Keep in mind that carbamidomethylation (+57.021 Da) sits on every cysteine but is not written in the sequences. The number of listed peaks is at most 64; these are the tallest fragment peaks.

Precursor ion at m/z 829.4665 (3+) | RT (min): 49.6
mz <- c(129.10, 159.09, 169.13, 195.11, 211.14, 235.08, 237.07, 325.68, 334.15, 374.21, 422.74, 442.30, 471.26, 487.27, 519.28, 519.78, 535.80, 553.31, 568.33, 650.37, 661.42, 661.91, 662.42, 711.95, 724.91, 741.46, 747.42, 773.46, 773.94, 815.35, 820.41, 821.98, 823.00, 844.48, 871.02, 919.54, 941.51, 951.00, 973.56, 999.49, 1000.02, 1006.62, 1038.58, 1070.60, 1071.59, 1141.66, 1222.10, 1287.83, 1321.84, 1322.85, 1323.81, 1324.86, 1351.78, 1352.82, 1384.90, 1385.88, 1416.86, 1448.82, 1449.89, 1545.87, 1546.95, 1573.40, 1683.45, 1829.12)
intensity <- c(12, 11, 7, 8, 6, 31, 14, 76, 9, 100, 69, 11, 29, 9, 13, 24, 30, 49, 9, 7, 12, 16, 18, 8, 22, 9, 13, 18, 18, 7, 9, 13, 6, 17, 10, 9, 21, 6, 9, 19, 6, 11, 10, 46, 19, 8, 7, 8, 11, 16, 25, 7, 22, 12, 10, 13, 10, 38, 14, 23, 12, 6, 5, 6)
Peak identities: 374.21 [b9++]; 325.68 [b8++]; 422.74 [b10++]; 553.31 [b7]; 1070.60 [y9]; 1448.82 [y13]; 535.80 [y9++]; 471.26 [b11++]; 519.78 [b12++]; 1545.87 [y14]; 1351.78 [y12]; 724.91 [y13++]; 941.51 [b11]; 844.48 [b10]; 747.42 [b9]; 129.10 [y1-H2O]; 1038.58 [b12]; 487.27 [y8++]; 973.56 [y8]; 568.33 [b13++]; 195.11 [internal PP]; 650.37 [b8]; 211.14 [internal PL]
Rank 1: KGGAPAAPPPPPPPLAPPLIM[+15.9949]ENLK (high, 90%)
Monoisotopic mass: 2485.3767 Da | Precursor mass error: +0.4 ppm | Explained intensity: 58% | Source protein: Leiomodin-1 (LMOD1, P29536) | Location: 527-551 | Organism: Homo sapiens | Residues the ladder does not order: K1-A7, P14-A16, P18-K25

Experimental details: Taxon: Homo sapiens. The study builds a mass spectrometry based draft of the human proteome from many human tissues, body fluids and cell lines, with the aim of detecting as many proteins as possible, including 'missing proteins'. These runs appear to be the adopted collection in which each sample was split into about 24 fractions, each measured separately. The protease here was trypsin. Fragmented by HCD.